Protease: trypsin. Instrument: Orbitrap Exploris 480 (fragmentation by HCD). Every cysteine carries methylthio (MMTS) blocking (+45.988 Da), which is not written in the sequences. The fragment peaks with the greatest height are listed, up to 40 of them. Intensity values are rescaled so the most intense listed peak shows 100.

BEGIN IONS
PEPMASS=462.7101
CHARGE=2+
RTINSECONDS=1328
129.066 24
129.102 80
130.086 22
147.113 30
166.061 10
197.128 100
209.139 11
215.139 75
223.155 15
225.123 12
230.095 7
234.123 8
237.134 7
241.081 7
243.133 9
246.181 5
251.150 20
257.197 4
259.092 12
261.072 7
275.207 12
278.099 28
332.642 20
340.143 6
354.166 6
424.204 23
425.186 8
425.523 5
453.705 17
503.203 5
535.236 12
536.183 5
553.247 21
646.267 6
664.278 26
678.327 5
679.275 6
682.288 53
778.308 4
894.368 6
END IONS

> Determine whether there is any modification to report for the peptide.
Nope.

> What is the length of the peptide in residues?
A total of 7 residues.

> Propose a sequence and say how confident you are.
#1 EIEECKK, 99%

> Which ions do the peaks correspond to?
147.113 → y1 +K
275.207 → y2 +K
424.204 → y3 +C
553.247 → y4 +E
682.288 → y5 +E
243.133 → b2 +EI
778.308 → b6
129.102 → y1-H2O
130.086 → y1-NH3
257.197 → y2-H2O
535.236 → y4-H2O
664.278 → y5-H2O
332.642 → y5-H2O++
225.123 → b2-H2O
354.166 → b3-H2O
215.139 → a2
453.705 → prec-H2O++
241.081 → EE-H2O internal
259.092 → EE internal
278.099 → CK internal
536.183 → EECK internal

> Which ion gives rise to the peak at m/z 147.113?
The peak at m/z 147.113 is assigned to y1, which represents the last residue (K), charge 1+.

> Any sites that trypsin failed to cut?
1, C-terminal to K6.

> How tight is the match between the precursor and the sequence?
A theoretical m/z of 462.7119 puts the error at -3.9 ppm.

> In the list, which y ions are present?
y1, y2, y3, y4 and y5.